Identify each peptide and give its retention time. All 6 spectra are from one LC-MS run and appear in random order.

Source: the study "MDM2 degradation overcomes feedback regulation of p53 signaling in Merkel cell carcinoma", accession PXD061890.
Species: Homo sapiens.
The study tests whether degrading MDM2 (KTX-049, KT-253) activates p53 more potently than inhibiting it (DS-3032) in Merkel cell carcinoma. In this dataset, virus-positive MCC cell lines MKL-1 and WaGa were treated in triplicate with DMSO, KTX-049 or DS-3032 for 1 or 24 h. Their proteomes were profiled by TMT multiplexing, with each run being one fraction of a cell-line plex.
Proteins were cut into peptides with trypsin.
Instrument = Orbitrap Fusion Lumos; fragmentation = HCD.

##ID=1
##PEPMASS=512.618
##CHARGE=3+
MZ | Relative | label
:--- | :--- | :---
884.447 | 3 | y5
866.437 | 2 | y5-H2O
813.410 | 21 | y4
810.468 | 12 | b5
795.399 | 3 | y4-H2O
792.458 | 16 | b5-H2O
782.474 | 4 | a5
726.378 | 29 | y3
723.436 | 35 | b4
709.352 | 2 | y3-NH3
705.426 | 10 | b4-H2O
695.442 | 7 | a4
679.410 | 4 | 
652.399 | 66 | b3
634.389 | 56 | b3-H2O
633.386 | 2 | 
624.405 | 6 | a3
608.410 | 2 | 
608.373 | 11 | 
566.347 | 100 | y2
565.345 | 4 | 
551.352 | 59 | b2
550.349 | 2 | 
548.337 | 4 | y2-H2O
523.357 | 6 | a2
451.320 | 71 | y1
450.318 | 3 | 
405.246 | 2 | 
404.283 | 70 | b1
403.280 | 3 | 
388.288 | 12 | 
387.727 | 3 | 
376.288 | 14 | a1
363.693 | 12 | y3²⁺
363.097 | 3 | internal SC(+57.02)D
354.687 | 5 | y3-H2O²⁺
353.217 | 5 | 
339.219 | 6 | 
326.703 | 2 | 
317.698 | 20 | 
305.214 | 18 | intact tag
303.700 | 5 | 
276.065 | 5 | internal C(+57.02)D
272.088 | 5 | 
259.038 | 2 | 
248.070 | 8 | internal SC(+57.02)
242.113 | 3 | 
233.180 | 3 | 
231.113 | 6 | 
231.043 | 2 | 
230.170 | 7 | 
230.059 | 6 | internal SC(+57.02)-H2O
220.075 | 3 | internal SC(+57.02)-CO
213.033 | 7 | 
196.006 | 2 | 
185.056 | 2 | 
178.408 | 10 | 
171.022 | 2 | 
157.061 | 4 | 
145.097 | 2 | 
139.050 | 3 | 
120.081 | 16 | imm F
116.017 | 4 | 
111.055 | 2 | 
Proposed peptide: (+304.21)-VFTASC(+57.02)DK(+304.21) [0.99]
RT: 19.8 min

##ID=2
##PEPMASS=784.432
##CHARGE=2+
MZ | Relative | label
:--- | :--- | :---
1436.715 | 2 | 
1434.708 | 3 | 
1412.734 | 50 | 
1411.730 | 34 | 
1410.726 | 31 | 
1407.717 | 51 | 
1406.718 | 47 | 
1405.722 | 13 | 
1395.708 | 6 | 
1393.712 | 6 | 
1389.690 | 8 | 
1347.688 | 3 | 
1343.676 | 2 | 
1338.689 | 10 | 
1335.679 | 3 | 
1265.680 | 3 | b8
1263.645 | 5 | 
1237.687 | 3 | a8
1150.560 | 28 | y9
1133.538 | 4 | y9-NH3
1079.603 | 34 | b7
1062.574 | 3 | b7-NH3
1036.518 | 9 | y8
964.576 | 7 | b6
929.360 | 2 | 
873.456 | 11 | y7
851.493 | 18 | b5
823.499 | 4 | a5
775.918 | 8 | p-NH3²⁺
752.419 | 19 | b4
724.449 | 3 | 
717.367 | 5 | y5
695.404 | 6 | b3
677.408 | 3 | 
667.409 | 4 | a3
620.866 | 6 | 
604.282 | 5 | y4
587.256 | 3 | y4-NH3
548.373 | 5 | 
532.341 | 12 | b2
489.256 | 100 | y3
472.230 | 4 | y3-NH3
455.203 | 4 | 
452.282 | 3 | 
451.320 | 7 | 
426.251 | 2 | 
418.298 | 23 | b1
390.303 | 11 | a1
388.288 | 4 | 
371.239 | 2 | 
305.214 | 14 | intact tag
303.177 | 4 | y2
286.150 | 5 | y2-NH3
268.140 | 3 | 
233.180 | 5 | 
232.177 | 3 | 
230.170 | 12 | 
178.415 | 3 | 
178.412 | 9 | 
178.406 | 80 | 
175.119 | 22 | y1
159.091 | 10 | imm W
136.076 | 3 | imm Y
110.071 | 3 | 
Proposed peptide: (+304.21)-INYGVLDWQR [0.99]
RT: 49.7 min

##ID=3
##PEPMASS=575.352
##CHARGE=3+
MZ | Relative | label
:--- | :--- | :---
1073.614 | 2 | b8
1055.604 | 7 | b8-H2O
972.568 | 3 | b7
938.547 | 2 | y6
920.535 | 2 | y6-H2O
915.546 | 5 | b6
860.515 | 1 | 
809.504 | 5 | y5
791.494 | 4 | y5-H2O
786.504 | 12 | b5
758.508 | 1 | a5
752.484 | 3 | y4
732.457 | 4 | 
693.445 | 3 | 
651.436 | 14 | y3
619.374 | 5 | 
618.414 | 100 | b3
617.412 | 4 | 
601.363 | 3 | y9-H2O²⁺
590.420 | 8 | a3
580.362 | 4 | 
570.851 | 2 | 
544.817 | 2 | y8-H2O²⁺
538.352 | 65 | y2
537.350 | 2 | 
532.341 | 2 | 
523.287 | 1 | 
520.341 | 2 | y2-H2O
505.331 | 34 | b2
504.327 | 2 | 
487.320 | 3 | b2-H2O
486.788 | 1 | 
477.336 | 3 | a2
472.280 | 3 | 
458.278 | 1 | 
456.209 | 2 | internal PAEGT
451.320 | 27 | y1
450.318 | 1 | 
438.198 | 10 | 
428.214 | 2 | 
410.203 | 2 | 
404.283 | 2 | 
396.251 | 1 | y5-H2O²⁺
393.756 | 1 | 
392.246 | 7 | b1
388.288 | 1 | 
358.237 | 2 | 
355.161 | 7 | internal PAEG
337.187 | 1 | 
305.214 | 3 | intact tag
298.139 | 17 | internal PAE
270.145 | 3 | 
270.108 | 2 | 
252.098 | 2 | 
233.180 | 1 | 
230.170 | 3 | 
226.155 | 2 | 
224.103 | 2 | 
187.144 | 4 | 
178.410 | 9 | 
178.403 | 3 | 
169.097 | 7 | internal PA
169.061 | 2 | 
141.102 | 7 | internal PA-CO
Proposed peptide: (+304.21)-SLIPAEGTLSK(+304.21) [0.99]
Further peaks fit a co-eluting peptide: (+304.21)-VQSLQTALEK(+304.21), 3+, precursor 575.69. Ions: b2 532.341, y2 580.362, b3 619.374, y3 693.445, b4 732.457, b5 860.515
RT: 41.3 min

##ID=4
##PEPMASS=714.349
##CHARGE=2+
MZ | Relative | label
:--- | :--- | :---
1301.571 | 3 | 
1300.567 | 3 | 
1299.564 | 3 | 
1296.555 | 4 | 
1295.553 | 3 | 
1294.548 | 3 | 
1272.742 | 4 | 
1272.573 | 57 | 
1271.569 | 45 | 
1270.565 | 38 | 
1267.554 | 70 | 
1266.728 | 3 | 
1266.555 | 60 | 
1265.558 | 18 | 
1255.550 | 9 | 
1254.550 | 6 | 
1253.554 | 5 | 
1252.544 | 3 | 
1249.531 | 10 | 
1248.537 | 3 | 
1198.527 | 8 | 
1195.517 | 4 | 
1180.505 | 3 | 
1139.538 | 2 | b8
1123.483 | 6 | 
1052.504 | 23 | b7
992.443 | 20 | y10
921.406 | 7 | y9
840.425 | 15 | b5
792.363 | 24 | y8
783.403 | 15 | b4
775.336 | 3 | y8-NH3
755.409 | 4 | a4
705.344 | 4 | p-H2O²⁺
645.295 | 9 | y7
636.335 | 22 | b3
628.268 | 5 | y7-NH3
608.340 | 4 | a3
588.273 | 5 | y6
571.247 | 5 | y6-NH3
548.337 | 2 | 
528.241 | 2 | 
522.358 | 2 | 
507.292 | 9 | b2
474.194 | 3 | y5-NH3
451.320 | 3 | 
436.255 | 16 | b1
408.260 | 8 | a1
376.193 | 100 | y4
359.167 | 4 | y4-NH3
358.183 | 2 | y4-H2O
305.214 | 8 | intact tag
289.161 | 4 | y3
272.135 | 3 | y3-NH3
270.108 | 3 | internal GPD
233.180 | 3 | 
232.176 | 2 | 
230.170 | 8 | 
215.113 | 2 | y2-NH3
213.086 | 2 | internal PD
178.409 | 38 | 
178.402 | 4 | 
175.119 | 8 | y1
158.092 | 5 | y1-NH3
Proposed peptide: (+304.21)-MAEFGPDSGGR [0.99]
RT: 15.6 min

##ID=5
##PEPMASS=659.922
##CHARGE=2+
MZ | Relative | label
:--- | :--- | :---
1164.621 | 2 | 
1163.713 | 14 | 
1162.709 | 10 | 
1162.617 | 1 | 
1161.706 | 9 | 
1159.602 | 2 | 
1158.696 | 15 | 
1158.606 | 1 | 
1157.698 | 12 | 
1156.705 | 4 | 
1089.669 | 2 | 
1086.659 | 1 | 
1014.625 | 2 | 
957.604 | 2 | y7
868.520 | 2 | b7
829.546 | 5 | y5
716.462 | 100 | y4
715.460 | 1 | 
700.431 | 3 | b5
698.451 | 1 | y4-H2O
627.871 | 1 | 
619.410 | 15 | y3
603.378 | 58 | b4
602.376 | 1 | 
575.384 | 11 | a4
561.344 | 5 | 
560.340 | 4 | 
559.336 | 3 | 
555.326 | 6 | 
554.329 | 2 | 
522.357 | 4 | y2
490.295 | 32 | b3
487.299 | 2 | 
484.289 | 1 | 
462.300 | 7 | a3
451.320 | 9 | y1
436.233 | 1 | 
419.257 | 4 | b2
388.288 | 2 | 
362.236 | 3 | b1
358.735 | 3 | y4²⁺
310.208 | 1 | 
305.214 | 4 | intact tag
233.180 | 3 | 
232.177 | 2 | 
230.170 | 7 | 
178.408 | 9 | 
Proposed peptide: (+304.21)-GGALPPAK(+304.21) [0.99]
RT: 13.7 min

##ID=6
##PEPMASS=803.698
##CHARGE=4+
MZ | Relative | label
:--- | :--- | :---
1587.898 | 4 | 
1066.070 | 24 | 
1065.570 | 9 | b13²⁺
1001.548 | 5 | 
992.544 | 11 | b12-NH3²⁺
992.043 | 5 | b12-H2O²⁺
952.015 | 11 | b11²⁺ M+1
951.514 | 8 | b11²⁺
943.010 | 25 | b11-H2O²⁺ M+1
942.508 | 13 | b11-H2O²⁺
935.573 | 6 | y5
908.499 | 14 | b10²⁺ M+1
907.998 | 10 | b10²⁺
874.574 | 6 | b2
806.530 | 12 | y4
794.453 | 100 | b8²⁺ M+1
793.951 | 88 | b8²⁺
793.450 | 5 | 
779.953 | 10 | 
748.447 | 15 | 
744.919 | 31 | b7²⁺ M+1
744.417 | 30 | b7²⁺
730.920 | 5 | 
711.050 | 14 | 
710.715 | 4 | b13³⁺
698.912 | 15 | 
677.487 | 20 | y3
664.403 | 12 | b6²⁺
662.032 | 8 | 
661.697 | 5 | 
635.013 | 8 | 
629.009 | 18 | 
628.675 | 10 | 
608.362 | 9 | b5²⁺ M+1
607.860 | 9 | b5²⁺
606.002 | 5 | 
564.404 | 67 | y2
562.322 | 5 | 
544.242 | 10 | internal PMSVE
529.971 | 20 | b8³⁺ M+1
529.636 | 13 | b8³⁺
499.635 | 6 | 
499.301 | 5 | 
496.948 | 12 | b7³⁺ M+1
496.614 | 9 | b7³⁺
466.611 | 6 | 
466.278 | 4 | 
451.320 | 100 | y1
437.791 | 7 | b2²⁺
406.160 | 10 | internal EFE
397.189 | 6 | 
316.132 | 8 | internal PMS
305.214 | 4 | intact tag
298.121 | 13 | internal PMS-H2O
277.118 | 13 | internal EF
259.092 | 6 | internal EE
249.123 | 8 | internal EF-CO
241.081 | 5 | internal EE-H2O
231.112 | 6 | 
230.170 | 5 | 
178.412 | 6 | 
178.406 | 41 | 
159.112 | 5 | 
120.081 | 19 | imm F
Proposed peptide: (+304.21)-K(+304.21)HPNEIC(+57.02)VPMSVEFEELLK(+304.21) [0.99]
RT: 79.8 min